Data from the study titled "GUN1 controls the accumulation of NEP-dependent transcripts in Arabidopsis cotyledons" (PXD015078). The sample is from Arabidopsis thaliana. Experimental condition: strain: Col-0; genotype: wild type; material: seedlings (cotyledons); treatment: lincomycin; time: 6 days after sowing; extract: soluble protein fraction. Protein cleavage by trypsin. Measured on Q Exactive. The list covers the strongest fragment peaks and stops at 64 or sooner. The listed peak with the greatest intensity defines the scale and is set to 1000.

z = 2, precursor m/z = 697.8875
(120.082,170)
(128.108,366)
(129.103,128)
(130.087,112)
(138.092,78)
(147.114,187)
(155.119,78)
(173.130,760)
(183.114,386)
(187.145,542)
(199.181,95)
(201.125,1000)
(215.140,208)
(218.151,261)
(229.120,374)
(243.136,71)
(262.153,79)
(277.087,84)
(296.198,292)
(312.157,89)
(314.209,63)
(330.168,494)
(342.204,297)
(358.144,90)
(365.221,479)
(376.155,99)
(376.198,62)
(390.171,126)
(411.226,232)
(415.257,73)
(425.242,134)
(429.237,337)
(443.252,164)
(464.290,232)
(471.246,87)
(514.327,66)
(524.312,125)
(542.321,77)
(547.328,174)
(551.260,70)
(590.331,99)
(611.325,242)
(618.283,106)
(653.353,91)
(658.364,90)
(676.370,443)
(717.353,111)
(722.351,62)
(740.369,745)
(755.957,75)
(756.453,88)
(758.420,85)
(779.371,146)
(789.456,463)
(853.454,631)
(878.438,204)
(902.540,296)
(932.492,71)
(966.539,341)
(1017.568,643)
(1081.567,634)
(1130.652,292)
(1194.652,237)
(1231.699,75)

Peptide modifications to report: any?
Yes, list oxidation on M8.

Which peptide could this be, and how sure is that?
VTIDLIEM(ox)VFAK, probability 0.99

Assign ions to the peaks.
120.08 → immonium F
129.10 → y1-18
130.09 → y1-17
147.11 → y1
173.13 → a2
183.11 → b2-18
187.15 → internal-TI-28
201.13 → b2
215.14 → internal-TI
218.15 → y2
229.12 → internal-ID
243.14 → internal-IE
277.09 → internal-EM(ox)
296.20 → b3-18
312.16 → internal-TID-18
314.21 → b3
330.17 → internal-TID
342.20 → internal-IDL
358.14 → internal-EM(ox)V-18
365.22 → y3
376.16 → internal-EM(ox)V
390.17 → internal-IEM(ox)
411.23 → b4-18
429.24 → b4
443.25 → internal-TIDL
464.29 → y4
471.25 → internal-DLIE
514.33 → a5
524.31 → b5-18
542.32 → b5
547.33 → y5-64
611.33 → y5
676.37 → y6-64
740.37 → y6
789.46 → y7-64
853.45 → y7
902.54 → y8-64
966.54 → y8
1017.57 → y9-64
1081.57 → y9
1130.65 → y10-64
1194.65 → y10
1231.70 → y11-64

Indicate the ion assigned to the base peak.
That peak, m/z 201.125, is b2: the first 2 residues (VT), charge 1+.